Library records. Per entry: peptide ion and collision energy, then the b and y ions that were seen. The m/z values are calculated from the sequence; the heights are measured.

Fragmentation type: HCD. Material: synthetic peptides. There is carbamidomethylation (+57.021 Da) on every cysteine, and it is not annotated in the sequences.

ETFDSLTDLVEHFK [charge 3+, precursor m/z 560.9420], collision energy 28
147.113 5 y1
231.098 8 b2
294.181 9 y2
330.179 4 y5^2
386.721 6 y6^2
431.240 8 y3
444.235 5 y7^2
494.759 31 y8^2
551.301 28 y9^2
560.283 21 y4
580.225 2 b5
594.817 69 y10^2
652.330 100 y11^2
659.351 23 y5
725.864 57 y12^2
772.435 11 y6
776.388 6 y13^2
887.462 18 y7
909.384 1 b8
988.510 23 y8
1101.594 2 y9
1188.626 2 y10
1303.653 1 y11

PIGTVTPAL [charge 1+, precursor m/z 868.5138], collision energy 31
211.144 45 b2
268.166 70 b3
300.192 100 y3
369.213 79 b4
401.239 70 y4
468.282 63 b5
569.329 82 b6

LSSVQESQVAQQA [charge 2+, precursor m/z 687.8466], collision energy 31
201.123 15 b2
218.114 100 y2
288.155 9 b3
346.172 25 y3
387.224 9 b4
417.209 21 y4
515.282 24 b5
516.278 13 y5
644.325 22 b6
731.357 12 b7
859.416 38 b8
860.411 13 y8
958.484 32 b9
1029.521 13 b10
1157.580 6 b11